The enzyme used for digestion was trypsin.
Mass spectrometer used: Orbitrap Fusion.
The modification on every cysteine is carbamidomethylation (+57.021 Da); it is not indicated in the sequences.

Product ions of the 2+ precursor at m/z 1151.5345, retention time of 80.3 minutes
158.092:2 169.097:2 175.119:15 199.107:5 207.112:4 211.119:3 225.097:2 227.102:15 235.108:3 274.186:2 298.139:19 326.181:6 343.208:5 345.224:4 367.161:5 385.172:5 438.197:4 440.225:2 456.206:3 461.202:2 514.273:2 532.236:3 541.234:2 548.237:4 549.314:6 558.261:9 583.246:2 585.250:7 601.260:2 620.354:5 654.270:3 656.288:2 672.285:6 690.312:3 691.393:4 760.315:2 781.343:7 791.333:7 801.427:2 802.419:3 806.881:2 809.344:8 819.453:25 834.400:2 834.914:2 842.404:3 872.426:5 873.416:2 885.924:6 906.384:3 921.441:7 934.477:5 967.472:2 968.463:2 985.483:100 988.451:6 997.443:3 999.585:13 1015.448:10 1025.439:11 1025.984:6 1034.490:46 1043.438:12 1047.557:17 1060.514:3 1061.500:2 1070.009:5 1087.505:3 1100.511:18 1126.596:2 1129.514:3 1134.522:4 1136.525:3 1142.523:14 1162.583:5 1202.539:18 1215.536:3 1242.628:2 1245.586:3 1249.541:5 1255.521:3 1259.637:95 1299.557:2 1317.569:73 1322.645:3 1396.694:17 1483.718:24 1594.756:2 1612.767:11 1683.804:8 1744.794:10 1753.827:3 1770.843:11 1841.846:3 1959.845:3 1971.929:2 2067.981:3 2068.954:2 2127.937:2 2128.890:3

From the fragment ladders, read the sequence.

Neutral mass 2301.054 Da (precursor m/z 1151.5345, 2+).

In the y series, reading runs from the C-terminus and begins at water plus a proton (19.018):
y1 175.119: +156.101 = R
y2 274.186: +99.067 = V
y3 345.224: +71.038 = A
y5 549.314: +204.090 = possibly F + G (order not shown)
y6 620.354: +71.040 = A
y7 691.393: +71.039 = A
y8 819.453: +128.060 = Q
y9 934.477: +115.024 = D
y10 1047.557: +113.080 = L/I
y11 1162.583: +115.026 = D
y12 1259.637: +97.054 = P
y13 1396.694: +137.057 = H
y14 1483.718: +87.024 = S
y15 1612.767: +129.049 = E
y16 1683.804: +71.037 = A
y17 1770.843: +87.039 = S
y? 2067.981: +297.138 = unidentified residues
From the final y ion to the whole peptide (MH+): 234.08 = possibly A + Y, or F + S, or M(+15.99) + S (order not shown)

Take a proton (1.007) as the start and read the b series from the N-terminus:
b2 235.108: +234.101 = possibly A + Y, or F + S, or H + P (order not shown)
b4 461.202: +226.094 = possibly E + P (order not shown)
b5 532.236: +71.034 = A
b7 690.312: +158.076 = possibly A + S, or G + T (order not shown)
b9 906.384: +216.072 = possibly D + T, or E + S (order not shown)
b10 1043.438: +137.054 = H
b12 1255.521: +212.083 = possibly D + P (order not shown)

Sequence with mass gaps: <234.101><226.094>ASAESHPDLDQAA<204.090>AVR. Leu and Ile weigh the same, so both are written L.

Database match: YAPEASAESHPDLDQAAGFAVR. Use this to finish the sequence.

234.101 = YA (calculated 234.100)
226.094 = PE (calculated 226.095)
204.090 = GF (calculated 204.090)
The whole peptide comes to 2301.066 Da, against 2301.054 measured.

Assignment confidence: 0.99
Annotated peaks: 175.12 [y1] | 274.19 [y2] | 345.22 [y3] | 549.31 [y5] | 620.35 [y6] | 691.39 [y7] | 819.45 [y8] | 934.48 [y9] | 1047.56 [y10] | 1162.58 [y11] | 1259.64 [y12] | 1396.69 [y13] | 1483.72 [y14] | 1612.77 [y15] | 806.88 [y15^2] | 1683.80 [y16] | 842.40 [y16^2] | 1770.84 [y17] | 885.92 [y17^2] | 921.44 [y18^2] | 2067.98 [y20] | 1034.49 [y20^2] | 1070.01 [y21^2] | 235.11 [b2] | 461.20 [b4] | 532.24 [b5] | 690.31 [b7] | 906.38 [b9] | 1043.44 [b10] | 1255.52 [b12] | 2127.94 [b21] | 158.09 [y1-NH3] | 802.42 [y8-NH3] | 1594.76 [y15-H2O] | 1753.83 [y17-NH3] | 1025.98 [y20-NH3^2] | 1061.50 [y21-NH3^2] | 601.26 [b6-H2O] | 1025.44 [b10-H2O] | 207.11 [a2] | 1015.45 [a10] | 1142.52 [precursor-H2O^2] | 169.10 [int(AP)] | 199.11 [int(PE-CO)] | 225.10 [int(SH)] | 227.10 [int(PE)] | 298.14 [int(APE)] | 385.17 [int(PEAS)] | 456.21 [int(PEASA)] | 585.25 [int(PEASAE)]